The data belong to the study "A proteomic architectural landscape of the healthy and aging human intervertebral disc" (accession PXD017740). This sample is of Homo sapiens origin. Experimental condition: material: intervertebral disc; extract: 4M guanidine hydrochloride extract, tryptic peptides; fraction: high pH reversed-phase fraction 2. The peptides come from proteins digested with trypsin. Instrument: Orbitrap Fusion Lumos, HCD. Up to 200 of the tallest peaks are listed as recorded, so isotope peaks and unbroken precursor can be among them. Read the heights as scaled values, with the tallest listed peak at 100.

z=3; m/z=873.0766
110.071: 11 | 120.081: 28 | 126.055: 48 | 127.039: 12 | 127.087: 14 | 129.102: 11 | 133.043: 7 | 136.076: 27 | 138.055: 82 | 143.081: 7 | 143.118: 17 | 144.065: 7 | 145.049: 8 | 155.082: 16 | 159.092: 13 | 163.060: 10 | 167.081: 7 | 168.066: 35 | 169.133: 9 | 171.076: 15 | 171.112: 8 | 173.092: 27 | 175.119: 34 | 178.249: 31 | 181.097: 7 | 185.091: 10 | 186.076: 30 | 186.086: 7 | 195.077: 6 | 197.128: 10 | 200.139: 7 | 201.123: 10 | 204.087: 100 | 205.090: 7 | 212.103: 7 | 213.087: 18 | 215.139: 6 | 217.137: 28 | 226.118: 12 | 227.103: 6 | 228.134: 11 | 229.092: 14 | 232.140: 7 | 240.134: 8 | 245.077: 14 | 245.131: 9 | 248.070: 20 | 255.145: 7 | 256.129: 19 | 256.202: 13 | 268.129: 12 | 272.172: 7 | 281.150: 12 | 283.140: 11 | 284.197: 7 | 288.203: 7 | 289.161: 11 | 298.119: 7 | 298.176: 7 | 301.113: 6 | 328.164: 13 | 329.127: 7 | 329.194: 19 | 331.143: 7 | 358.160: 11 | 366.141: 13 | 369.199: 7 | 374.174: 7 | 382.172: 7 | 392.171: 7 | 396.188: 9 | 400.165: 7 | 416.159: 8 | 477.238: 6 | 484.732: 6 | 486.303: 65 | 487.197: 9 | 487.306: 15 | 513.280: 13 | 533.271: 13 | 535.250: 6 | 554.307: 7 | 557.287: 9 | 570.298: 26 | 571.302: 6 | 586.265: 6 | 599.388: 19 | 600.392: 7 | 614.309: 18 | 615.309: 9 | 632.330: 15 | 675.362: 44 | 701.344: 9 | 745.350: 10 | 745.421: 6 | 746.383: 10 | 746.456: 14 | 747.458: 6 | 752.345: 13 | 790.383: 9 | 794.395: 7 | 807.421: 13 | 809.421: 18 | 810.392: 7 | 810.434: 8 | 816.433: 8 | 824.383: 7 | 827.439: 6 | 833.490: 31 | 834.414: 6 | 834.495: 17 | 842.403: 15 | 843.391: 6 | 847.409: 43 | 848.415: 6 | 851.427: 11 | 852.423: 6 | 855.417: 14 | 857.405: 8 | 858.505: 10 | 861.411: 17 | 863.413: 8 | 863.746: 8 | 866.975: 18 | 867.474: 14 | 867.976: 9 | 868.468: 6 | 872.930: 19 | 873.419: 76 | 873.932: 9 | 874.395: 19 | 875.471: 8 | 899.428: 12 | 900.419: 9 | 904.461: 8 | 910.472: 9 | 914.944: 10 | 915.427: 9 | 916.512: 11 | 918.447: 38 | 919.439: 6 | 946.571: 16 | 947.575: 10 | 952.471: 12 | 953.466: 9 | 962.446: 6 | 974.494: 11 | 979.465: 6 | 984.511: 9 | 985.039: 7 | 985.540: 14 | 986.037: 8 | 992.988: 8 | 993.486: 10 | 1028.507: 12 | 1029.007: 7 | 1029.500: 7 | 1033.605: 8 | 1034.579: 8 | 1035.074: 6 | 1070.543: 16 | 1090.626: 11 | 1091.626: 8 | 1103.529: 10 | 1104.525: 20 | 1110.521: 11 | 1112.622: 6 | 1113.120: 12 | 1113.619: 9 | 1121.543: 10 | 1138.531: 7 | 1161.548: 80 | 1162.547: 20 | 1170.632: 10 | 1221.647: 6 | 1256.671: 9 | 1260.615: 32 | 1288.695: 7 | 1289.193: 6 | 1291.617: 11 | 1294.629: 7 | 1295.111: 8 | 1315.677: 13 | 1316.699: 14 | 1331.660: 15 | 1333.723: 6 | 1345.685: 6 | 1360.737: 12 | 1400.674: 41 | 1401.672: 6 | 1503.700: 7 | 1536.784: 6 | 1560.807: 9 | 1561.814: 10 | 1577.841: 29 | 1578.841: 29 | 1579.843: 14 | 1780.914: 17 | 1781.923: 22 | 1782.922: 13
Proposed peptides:
1. MIENGSLSFLPTLR with an N-glycan of about 1038 Da, composition not settled, taking the precursor as the M+1 isotope peak (probable)
Labelled peaks: HexNAc at 204.087 | HexNAc fragment at 138.055 | y4+ at 486.303 | HexNAc-2H2O at 168.066 | y1+ at 175.119 | y7+ at 833.490 | HexNAc-H2O at 186.076 | Y0+ isotope at 1578.841 | Y0+ at 1577.841 | a2+ at 217.137 | imm. F at 120.081 | Y1+ isotope at 1781.923 | y5+ at 599.388 | y7+ isotope at 834.495 | Y1+ at 1780.914 | y8+ at 946.571 | y4+ isotope at 487.306 | Y0+ 2nd isotope at 1579.843 | y6+ at 746.456 | HexHexNAc at 366.141 | Y1+ 2nd isotope at 1782.922 | y10+ at 1090.626 | b7+ at 745.350 | y8+ isotope at 947.575 | b2+ at 245.131 | y10+ isotope at 1091.626 | y5+ isotope at 600.392 | HexNAc isotope at 205.090 | y6+ isotope at 747.458 | internal-ENG at 301.113